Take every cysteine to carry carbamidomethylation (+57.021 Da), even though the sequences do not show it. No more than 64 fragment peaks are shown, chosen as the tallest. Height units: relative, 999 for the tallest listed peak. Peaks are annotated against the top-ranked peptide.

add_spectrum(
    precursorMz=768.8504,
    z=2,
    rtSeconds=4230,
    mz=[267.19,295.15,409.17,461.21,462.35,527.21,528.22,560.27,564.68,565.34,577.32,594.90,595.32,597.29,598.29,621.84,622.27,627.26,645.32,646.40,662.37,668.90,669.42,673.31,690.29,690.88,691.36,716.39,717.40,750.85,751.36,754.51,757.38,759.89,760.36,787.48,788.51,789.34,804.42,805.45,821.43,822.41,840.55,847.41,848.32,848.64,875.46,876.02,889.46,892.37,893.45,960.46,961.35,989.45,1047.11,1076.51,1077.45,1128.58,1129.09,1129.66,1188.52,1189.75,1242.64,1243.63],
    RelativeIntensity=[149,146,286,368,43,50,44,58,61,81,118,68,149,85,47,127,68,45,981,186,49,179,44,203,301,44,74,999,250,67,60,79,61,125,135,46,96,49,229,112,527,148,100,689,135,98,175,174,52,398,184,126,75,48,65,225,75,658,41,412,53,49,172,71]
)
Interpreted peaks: y4 at 461.21 | y6 at 645.32 | y7 at 716.39 | y8 at 847.41 | y9 at 960.46 | y11 at 1128.58 | y12 at 1242.64 | y12^2 at 621.84 | b2 at 295.15 | b3 at 409.17 | b5 at 577.32 | b6 at 690.29 | b7 at 821.43 | b8 at 892.37 | b9 at 989.45 | b10 at 1076.51 | y6-H2O at 627.26 | b5-NH3 at 560.27 | b6-NH3 at 673.31 | b7-NH3 at 804.42 | b8-NH3 at 875.46 | a2 at 267.19 | a6 at 662.37 | parent-H2O^2 at 759.89 | y4 isotope at 462.35 | y6 isotope at 646.40 | y7 isotope at 717.40 | b7-NH3 isotope at 805.45 | b7 isotope at 822.41 | y8 isotope at 848.32 | b8 isotope at 893.45 | y9 isotope at 961.35 | b10 isotope at 1077.45 | y12 isotope at 1243.63
Candidate: MYNPALMAPSPGCK
Chance of being right: 0.99
Also possible: none found
PTMs: only the fixed ones; Backbone bonds with an ion: 8 of 13; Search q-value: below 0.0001; Taxon: Prymnesium parvum; Measured neutral mass: 1535.686 Da

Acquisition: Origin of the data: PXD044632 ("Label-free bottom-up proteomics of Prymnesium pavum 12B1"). This sample is of Prymnesium parvum origin. Sample conditions: strain: 12B1; material: lyophilized cell pellet; extract: tryptic peptides (urea/SDS lysate). Proteins were cut into peptides with trypsin. Run on Orbitrap Fusion, fragmented with CID. Low-resolution MS/MS; allow 0.5 m/z on fragment masses.